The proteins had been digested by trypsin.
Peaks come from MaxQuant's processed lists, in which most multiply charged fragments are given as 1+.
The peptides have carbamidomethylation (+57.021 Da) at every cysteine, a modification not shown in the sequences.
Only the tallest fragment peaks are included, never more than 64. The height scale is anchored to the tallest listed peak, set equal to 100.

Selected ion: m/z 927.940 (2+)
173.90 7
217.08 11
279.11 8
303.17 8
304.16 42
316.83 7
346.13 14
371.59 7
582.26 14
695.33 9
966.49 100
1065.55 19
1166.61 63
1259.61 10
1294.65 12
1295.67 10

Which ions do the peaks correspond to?
304.16 = y_2 +ER; 582.26 = y_4 +YD; 695.33 = y_5 +L; 966.49 = y_8 +GTL; 1065.55 = y_9 +V; 1166.61 = y_10 +T; 1294.65 = y_11 +Q; 217.08 = b_2 +SE; 346.13 = b_3 +E

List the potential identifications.
SEESQQTVGTLLYDER
Estimated confidence: 99%
Runners-up: none close